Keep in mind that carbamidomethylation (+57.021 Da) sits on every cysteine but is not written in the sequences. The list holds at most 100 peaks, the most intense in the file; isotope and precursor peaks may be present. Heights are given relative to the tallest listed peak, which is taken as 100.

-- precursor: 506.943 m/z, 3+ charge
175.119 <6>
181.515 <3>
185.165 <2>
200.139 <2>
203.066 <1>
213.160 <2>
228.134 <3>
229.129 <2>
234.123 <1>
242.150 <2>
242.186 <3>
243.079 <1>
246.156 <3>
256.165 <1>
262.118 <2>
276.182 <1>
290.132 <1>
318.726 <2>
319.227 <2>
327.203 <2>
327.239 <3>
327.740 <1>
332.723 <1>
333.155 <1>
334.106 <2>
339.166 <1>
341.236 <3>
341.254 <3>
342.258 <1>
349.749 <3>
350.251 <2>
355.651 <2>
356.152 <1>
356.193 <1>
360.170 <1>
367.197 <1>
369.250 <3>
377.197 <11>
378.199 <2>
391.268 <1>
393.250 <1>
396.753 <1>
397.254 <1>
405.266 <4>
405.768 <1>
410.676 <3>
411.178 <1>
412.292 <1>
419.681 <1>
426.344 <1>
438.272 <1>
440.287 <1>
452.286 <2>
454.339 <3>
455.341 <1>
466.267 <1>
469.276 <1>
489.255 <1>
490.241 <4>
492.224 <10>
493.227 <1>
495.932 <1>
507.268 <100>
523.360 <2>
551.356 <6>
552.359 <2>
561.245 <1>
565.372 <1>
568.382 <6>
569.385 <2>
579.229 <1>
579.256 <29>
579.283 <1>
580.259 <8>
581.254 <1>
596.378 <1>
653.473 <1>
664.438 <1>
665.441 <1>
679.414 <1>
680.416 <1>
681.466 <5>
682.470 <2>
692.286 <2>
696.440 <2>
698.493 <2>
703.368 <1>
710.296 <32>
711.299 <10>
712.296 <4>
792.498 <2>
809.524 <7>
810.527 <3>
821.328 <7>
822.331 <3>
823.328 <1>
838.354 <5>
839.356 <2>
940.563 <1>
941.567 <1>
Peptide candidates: {"LKVLNLQMSDMAR": "near certain, 99%"}
Modified residues: none
Formula: C64H115N19O19S2
Intensity explained: 61%
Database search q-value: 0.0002
Organism: Chlamydomonas reinhardtii
Neutral mass: 1517.807 Da
Residues the ladder does not order: none
Annotated peaks:
175.119,y1
185.165,int VL-CO
200.139,int LN-CO
203.066,int SD
213.160,int VL
228.134,int LN
229.129,y2-NH3
242.150,int LQ
242.186,b2
246.156,y2
276.182,b5-NH3^2
290.132,y5^2
327.203,int VLN
332.723,b6-NH3^2
334.106,int MSD
341.236,b6^2
341.254,b3
342.258,b3 isotope
355.651,y6^2
356.152,y6^2 isotope
356.193,int NLQ
360.170,y3-NH3
377.197,y3
378.199,y3 isotope
396.753,b7-NH3^2
397.254,b7-NH3^2 isotope
405.266,b7^2
405.768,b7^2 isotope
410.676,y7-H2O^2
411.178,y7-H2O^2 isotope
419.681,y7^2
426.344,a4
440.287,int VLNL
454.339,b4
455.341,b4 isotope
469.276,int LNLQ
492.224,y4
493.227,y4 isotope
551.356,b5-NH3
552.359,b5-NH3 isotope
561.245,y5-H2O
568.382,b5
569.385,b5 isotope
579.256,y5
580.259,y5 isotope
653.473,a6
664.438,b6-NH3
665.441,b6-NH3 isotope
681.466,b6
682.470,b6 isotope
692.286,y6-H2O
703.368,y12^2
710.296,y6
711.299,y6 isotope
712.296,y6 2nd isotope
792.498,b7-NH3
809.524,b7
810.527,b7 isotope
821.328,y7-NH3
822.331,y7-NH3 isotope
823.328,y7-NH3 2nd isotope
838.354,y7
839.356,y7 isotope
940.563,b8
941.567,b8 isotope

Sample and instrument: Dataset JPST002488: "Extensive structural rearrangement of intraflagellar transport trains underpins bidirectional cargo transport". Organism(s): Chlamydomonas reinhardtii. The study determines the structure of retrograde intraflagellar transport trains in Chlamydomonas cilia using cryo-electron tomography and in situ cross-linking mass spectrometry. Cilia from a temperature-sensitive dynein-2 mutant, shifted to the restrictive temperature to enrich retrograde trains, were cross-linked with DSSO during deciliation. Size-exclusion fractions of the digest were analysed by LC-MS in two independent preparations. The sample: strain: CC-4422 (dhc1b-3, mt+); genotype: dhc1b-3 temperature-sensitive dynein-2 heavy chain mutant; material: cilia; treatment: 34 °C for 10 hours, in situ DSSO cross-linking; medium: Tris-acetate-phosphate (TAP); extract: DSSO cross-linked peptides, size exclusion chromatography fraction; fraction: SEC C4. Cleavage enzyme: trypsin. The instrument in this experiment was Orbitrap Eclipse.